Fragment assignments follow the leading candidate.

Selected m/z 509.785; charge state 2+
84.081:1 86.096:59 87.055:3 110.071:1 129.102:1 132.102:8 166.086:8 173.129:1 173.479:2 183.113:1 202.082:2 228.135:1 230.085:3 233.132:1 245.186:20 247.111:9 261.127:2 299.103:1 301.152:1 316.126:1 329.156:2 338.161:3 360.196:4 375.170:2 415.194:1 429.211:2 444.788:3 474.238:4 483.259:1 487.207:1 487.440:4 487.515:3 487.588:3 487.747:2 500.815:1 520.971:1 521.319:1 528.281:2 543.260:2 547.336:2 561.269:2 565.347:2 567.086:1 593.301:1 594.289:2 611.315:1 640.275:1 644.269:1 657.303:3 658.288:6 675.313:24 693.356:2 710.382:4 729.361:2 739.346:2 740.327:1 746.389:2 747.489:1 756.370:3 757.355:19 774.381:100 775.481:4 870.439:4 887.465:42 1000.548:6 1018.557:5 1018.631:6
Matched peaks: imm L/I (86.096), imm N (87.055), y1 (132.102), b2-CH4SO (183.113), int(NS) (202.082), int(LN) (228.135), int(M[Oxidation]L-CO) (233.132), y2 (245.186), b2 (247.111), int(M[Oxidation]L) (261.127), int(SNV) (301.152), int(NSN) (316.126), b3 (360.196), int(M[Oxidation]LN) (375.170), int(NSNV) (415.194), int(LNSN) (429.211), b4 (474.238), b5-H2O (543.260), b5 (561.269), b6-CH4SO (611.315), b6-H2O (657.303), b6-NH3 (658.288), b6 (675.313), b7-CH4SO (710.382), a7 (746.389), b7-H2O (756.370), b7-NH3 (757.355), b7 (774.381), b8-NH3 (870.439), b8 (887.465), precursor (1018.557)
First choice: VM[Oxidation]LNSNVLL (confidence 0.99)
Explained intensity: 81%
Backbone bonds with an ion: 7 of 8
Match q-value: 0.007
Neutral mass: 1017.555 Da

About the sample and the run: Sample origin: Homo sapiens. Experimental condition: run type: fraction series; strain: SK-N-MC expressing HLA-A*02:01; material: cells; health: Ewing sarcoma; treatment: untreated; extract: HLA class I peptides (bb7.2 immunoprecipitation); fraction: 7. Undigested sample; no protease applied. The mass spectrometer was Orbitrap Fusion.